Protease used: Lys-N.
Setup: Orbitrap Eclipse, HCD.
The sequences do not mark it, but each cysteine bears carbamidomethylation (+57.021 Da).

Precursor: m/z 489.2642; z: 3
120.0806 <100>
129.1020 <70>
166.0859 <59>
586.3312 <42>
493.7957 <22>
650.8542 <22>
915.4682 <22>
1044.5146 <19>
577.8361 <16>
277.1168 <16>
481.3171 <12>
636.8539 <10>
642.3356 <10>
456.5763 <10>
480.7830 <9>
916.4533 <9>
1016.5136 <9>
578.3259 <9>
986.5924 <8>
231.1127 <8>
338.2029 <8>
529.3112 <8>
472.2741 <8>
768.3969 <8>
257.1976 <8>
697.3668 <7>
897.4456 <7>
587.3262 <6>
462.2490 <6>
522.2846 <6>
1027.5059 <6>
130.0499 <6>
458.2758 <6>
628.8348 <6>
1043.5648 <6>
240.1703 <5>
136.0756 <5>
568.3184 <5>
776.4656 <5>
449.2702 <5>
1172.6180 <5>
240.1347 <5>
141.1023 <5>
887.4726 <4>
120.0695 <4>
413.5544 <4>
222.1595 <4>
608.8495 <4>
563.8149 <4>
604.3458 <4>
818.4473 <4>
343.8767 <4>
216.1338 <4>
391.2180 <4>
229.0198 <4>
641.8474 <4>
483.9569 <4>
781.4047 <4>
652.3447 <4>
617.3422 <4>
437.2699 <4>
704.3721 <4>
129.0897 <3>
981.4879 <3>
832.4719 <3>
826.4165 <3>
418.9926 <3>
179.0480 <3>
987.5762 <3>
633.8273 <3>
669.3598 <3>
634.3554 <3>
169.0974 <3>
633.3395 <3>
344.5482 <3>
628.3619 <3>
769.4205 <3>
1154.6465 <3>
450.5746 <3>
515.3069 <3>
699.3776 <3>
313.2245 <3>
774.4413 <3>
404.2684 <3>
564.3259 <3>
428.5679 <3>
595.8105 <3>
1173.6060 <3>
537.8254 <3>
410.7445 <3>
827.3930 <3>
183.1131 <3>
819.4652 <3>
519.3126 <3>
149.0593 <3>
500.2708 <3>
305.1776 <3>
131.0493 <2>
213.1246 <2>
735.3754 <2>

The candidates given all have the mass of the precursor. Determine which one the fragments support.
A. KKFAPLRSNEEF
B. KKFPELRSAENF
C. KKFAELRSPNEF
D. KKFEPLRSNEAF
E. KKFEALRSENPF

Option C, KKFAELRSPNEF. A count of matched b and y ions gives 6 for A, 8 for B, 10 for C, 7 for D and 8 for E.

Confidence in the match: firm, 99%
Ion assignments:
mz,ion
120.0806,imm. F
129.1020,b2²⁺
166.0859,y1
586.3312,b10²⁺
650.8542,b11²⁺
1044.5146,y9-H2O
277.1168,y2-H2O
642.3356,b11-NH3²⁺
480.7830,b8²⁺
529.3112,b9²⁺
472.2741,b8-NH3²⁺
257.1976,b2
587.3262,b5-NH3
458.2758,b4-NH3
240.1703,b2-NH3
604.3458,b5
641.8474,b11-H2O²⁺
437.2699,b7²⁺
1154.6465,b10-NH3
404.2684,b3